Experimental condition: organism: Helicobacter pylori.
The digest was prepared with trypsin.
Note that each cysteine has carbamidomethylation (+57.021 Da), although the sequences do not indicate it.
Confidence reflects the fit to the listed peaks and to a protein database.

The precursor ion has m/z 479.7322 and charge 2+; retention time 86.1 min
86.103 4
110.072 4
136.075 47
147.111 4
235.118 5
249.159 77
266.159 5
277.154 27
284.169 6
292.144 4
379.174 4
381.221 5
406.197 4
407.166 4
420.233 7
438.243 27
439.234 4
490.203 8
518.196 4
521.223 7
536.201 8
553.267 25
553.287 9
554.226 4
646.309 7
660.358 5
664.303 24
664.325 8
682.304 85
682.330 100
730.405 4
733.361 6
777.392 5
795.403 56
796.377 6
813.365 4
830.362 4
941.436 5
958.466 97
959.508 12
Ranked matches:
1) YLEDGPHK: high, 99%
Mods: none
Monoisotopic mass: 957.4556 Da
Share of listed intensity explained: 58%
Bonds covered: 7 of 7
Measured neutral mass: 957.450 Da
Order not fixed by the main ion series: none
Interpreted peaks: 110.072 immonium H, 136.075 immonium Y, 147.111 y1, 235.118 internal-PH, 249.159 a2, 266.159 y2-18, 277.154 b2, 284.169 y2, 381.221 y3, 406.197 b3, 407.166 internal-DGPH, 420.233 y4-18, 438.243 y4, 521.223 b4, 553.267 y5, 664.303 y6-18, 682.304 y6, 777.392 y7-18, 795.403 y7